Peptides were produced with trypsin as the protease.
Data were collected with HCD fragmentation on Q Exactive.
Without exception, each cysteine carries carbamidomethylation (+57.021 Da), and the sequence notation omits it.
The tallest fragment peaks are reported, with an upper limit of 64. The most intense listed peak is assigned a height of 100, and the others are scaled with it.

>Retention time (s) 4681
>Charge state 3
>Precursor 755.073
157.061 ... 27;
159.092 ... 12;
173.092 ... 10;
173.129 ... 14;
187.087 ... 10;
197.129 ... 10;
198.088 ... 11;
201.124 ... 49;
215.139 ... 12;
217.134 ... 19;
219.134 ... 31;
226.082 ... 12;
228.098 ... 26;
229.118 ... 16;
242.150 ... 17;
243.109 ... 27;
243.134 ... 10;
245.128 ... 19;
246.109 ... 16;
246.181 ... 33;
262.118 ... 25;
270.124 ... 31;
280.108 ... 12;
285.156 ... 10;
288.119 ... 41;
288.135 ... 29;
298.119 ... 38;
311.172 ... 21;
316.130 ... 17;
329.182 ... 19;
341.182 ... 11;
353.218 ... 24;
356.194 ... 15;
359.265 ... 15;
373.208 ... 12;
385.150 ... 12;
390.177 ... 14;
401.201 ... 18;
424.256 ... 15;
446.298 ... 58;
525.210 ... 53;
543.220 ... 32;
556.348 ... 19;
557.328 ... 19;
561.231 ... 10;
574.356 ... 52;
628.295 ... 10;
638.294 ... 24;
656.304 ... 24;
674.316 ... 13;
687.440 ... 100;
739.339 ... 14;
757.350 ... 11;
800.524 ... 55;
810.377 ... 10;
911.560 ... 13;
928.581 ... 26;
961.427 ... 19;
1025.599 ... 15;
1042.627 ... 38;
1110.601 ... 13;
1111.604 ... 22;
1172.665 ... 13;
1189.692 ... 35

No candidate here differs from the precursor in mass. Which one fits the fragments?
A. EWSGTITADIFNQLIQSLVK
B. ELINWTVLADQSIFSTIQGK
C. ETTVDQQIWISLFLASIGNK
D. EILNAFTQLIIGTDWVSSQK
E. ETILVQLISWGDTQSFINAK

A
Ion types: b and y; matched: 13 for A, 1 for B, 0 for C, 1 for D and 0 for E.

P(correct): 0.99
Labelled peaks: imm(W) 159.092, internal TA 173.092, internal SL-CO 173.129, internal SL 201.124, y4-NH3 2+ 215.139, internal SGT-H2O 228.098, internal DI 229.118, internal QL 242.150, internal NQ 243.109, internal SGT 246.109, y2 246.181, internal FN 262.118, internal TAD 288.119, a2 288.135, b2-H2O 298.119, internal IQS-H2O 311.172, b2 316.130, internal IQS 329.182, internal NQL 356.194, y3 359.265, internal GTIT 373.208, b3-H2O 385.150, internal FNQ 390.177, internal ITAD 401.201, y4 446.298, b5-H2O 543.220, y5-H2O 556.348, y5-NH3 557.328, b5 561.231, y5 574.356, b6-H2O 656.304, b6 674.316, y6 687.440, b7-H2O 757.350, y7 800.524, y8-NH3 911.560, y8 928.581, b9 961.427, y9-NH3 1025.599, y9 1042.627, y10-NH3 1172.665, y10 1189.692